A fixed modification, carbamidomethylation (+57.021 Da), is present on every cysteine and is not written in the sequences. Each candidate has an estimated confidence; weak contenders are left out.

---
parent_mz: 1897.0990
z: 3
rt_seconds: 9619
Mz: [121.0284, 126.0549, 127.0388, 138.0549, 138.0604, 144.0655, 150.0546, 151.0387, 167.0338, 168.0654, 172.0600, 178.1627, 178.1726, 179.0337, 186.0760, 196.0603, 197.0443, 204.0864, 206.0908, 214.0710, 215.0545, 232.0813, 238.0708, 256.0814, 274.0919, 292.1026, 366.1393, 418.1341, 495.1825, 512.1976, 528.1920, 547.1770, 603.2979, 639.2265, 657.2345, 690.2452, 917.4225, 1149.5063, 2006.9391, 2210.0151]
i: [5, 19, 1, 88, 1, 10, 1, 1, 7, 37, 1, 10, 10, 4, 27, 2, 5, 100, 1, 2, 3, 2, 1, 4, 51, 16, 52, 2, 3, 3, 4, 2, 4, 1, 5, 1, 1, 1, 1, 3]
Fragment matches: no assignments
Peptide: unassigned
Observed mass: 5688.275 Da

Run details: The study develops StrucGP, an algorithm for interpreting site-specific N-glycan structures on intact glycopeptides from tandem mass spectra. Intact glycopeptides from mouse brain, Drosophila cells and a mixture of four standard glycoproteins were analysed, using different combinations of desalting and enrichment columns and exoglycosidase digestions (sialidase, fucosidase, hexosaminidase, galactosidase) to validate the structure assignments. Experimental condition: organism: Mus musculus; material: brain; treatment: untreated; extract: C18 desalting, MAX then HILIC glycopeptide enrichment. Peptides were produced with trypsin as the protease. Mass spectrometer: Orbitrap Fusion Lumos. Fragmentation method: HCD.